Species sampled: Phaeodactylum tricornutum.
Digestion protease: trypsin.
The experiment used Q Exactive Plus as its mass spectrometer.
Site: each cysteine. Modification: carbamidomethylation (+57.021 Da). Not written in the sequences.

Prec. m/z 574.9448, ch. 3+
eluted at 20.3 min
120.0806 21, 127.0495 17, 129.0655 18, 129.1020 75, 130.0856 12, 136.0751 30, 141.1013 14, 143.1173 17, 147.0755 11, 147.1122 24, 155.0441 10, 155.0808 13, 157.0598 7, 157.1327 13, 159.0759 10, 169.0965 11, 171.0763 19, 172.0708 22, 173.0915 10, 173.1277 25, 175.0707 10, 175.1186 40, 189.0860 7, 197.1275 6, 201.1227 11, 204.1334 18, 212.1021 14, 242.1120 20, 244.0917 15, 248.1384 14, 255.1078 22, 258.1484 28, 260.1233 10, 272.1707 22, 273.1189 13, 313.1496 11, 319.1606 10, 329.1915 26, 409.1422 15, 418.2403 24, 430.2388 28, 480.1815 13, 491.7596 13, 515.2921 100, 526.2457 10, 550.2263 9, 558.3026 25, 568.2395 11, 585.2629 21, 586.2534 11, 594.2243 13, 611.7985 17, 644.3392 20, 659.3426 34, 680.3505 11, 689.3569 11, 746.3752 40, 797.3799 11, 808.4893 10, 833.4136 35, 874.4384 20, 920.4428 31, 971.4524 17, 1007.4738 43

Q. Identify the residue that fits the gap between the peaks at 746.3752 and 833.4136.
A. The separation is 87.0384, consistent with serine (S) at residue mass 87.0320.

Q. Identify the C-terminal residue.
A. Arginine, symbol R.

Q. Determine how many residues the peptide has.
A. Residues: 18.

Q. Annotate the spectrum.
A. 175.1186 y1, 272.1707 y2, 329.1915 y3, 430.2388 y4, 558.3026 y5, 659.3426 y6, 746.3752 y7, 833.4136 y8, 920.4428 y9, 1007.4738 y10, 172.0708 b2, 273.1189 b3, 155.0441 b2-NH3, 255.1078 b3-H2O, 585.2629 b7-H2O, 586.2534 b7-NH3, 242.1120 internal ATS-H2O, 260.1233 internal ATS

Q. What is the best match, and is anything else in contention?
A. GNTATSAISSSSTQTGPR, 0.99

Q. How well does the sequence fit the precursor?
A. Expected m/z 574.9466; deviation -3.2 ppm.